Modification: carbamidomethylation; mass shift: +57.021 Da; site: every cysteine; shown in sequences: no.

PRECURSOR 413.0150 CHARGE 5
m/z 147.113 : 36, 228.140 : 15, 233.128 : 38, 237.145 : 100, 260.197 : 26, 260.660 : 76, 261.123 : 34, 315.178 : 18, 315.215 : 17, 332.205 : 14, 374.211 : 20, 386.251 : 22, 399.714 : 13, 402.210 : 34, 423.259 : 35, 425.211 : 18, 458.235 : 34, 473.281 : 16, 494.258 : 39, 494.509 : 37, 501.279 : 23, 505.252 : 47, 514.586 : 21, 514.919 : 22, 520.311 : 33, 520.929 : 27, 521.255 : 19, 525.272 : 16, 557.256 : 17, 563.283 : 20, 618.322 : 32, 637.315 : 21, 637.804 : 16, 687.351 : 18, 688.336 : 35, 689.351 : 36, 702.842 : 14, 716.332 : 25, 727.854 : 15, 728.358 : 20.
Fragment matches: 147.113 y1 +K | 260.197 y2 +I | 423.259 y3 +Y | 520.311 y4 +P | 260.660 y4^2+ | 618.322 y9^2+ | 458.235 y10^3+ +H | 520.929 y12^3+ +ST | 315.178 b3 +SAR | 402.210 b4 +S | 501.279 b5 +V | 689.351 b7 +ST | 702.842 b12^2+ | 514.586 b13^3+ +H | 473.281 a5 | 233.128 int. PY-CO | 261.123 int. PY | 425.211 int. VSTH | 514.919 b13^3+ isotope
Best match: SARSVSTHYQRMHPYIK
Posterior probability: 0.99
Modified residues: none
Theoretical neutral mass: 2060.0374 Da
Precursor mass error: +0.6 ppm
Bond coverage: 10 of 16
Protein match: Zinc finger protein 462 (ZNF462, Q96JM2)
Taxon: Homo sapiens
Neutral mass: 2060.039 Da

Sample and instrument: Organism: Homo sapiens. Sample details: strain: U2OS; treatment: hydroxyurea; time: 2 h; extract: His10-SUMO-2 conjugate purification (denaturing). Cleavage enzyme: trypsin. The method of fragmentation was HCD.